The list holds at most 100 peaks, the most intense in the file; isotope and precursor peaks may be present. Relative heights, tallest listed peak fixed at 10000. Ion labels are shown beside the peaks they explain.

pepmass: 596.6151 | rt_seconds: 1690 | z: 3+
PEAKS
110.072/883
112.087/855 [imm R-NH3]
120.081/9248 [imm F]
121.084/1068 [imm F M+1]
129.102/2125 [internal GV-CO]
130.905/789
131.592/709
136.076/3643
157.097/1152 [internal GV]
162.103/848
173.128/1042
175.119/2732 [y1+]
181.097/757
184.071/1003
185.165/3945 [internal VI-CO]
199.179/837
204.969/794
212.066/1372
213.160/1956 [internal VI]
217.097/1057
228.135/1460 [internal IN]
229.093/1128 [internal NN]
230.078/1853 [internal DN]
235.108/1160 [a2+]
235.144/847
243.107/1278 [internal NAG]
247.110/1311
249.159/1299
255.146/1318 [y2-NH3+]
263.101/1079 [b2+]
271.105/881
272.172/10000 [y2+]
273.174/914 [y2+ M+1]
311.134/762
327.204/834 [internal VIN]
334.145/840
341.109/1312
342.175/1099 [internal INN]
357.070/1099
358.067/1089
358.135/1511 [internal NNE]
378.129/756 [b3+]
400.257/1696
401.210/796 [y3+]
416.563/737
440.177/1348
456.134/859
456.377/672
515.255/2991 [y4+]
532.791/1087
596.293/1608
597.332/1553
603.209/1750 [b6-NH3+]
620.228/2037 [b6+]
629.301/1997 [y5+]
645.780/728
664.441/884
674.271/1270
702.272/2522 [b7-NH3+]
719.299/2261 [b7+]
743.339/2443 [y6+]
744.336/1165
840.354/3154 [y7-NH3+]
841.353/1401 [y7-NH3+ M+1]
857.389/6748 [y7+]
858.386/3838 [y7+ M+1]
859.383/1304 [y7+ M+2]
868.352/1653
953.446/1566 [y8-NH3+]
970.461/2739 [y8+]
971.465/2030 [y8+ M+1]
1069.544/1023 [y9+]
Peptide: FDDNAGVVINNNNEPR [very high]
Mods: none
Elemental formula: C74H114N24O28
Theoretical neutral mass: 1786.8234 Da
Residues the ladder does not order: F1-D2, N4-G6

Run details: Peptides were produced with trypsin as the protease. Instrument used: Q Exactive HF. Fragmentation used: HCD.